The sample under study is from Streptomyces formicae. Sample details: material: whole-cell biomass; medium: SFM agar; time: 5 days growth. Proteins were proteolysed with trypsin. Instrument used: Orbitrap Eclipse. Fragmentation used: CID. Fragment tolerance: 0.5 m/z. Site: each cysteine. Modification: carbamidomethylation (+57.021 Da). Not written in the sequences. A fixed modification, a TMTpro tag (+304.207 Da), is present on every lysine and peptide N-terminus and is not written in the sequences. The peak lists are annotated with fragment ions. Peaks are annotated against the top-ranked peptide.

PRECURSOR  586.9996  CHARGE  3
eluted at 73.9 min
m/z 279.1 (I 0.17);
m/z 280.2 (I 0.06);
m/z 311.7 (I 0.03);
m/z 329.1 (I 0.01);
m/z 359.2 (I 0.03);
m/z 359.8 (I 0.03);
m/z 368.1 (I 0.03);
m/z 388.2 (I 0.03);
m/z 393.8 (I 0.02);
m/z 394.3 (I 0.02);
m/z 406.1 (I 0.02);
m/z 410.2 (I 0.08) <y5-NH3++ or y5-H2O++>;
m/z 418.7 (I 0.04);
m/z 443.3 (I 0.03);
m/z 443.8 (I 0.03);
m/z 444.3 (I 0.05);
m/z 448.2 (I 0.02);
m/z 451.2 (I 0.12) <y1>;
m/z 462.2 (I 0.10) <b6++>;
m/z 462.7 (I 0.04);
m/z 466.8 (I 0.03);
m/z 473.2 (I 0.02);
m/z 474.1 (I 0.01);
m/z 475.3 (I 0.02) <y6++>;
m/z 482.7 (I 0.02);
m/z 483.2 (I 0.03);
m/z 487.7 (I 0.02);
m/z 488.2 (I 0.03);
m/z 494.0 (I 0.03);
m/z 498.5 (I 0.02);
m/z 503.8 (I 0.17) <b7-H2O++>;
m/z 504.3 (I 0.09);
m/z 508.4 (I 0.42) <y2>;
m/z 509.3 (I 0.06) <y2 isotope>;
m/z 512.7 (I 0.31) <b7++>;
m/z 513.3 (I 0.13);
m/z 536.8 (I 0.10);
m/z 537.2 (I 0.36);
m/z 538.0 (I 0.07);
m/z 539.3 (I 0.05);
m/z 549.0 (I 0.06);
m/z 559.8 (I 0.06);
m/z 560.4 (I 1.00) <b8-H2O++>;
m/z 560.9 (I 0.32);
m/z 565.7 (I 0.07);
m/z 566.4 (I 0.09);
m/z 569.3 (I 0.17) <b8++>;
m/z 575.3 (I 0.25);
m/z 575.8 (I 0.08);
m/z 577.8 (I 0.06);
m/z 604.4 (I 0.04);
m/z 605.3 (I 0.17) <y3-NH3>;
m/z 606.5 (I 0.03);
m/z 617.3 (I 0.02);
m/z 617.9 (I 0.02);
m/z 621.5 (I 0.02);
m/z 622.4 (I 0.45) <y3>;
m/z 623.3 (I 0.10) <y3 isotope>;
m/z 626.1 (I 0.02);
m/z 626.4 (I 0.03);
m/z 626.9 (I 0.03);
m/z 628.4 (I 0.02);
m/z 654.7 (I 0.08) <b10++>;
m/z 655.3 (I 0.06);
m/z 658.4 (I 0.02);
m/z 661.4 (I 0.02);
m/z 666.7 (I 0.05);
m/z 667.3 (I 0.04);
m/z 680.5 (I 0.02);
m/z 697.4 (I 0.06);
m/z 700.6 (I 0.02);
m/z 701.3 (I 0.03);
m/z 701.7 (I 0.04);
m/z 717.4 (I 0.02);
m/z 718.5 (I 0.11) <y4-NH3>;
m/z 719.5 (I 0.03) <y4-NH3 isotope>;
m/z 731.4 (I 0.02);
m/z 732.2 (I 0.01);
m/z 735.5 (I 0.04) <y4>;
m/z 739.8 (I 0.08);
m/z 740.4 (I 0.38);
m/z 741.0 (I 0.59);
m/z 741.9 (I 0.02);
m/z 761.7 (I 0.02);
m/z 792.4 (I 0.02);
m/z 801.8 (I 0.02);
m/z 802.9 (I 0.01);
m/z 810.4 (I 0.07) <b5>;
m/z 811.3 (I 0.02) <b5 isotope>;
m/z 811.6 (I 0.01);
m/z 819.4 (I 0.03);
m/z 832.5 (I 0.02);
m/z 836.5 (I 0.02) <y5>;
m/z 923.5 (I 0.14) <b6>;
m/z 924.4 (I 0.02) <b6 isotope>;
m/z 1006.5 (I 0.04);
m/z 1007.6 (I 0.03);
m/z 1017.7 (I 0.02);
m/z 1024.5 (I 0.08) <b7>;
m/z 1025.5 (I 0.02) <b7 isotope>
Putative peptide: DEGGFLTINGK
Conf.: 0.99
Modified residues: only the fixed ones
Chemical formula: C66[13C]14H129N15[15N]4O24
Calculated monoisotopic mass: 1757.9809 Da
Precursor mass error: -2.2 ppm
Intensity explained: 45%
Bond coverage: 6 of 10
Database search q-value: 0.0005